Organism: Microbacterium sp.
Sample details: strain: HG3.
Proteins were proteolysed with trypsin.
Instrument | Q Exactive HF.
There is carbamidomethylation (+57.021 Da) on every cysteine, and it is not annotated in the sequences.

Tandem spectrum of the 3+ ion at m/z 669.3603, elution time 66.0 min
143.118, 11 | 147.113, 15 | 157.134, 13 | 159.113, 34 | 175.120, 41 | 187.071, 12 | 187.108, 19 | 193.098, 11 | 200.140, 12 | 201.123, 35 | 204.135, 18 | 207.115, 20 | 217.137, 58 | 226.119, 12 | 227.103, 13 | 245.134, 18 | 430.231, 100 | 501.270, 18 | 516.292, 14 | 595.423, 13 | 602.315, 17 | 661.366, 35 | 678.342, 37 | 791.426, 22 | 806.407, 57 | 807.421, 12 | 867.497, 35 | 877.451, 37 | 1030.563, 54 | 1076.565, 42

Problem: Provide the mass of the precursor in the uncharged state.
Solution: Taking the proton mass 1.00728 off the m/z and then multiplying by 3 gives 2005.059 Da.

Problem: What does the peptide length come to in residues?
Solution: It contains 20 residues.

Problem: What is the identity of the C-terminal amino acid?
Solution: Lysine, i.e. K.

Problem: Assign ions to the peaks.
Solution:
| m/z | ion |
|---|---|
| 147.11 | y1 |
| 187.07 | b2 |
| 187.11 | y2-17 |
| 201.12 | VT internal |
| 204.14 | y2 |
| 227.10 | PE internal |
| 430.23 | y4 |
| 501.27 | y5 |
| 602.32 | y6 |
| 806.41 | y8 |
| 867.50 | b9 |
| 877.45 | y9 |
| 1030.56 | b10 |

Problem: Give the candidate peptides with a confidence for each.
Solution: AN[+0.9840]VTKPVVGYVAGFTAPEGK (98%)

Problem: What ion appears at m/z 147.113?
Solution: mz=147.113; ion=y1; description=the last residue (K), charge 1+

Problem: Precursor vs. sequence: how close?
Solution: Calculated m/z 669.3580 implies an error of +3.5 ppm.

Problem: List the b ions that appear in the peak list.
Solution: b2, b9 and b10.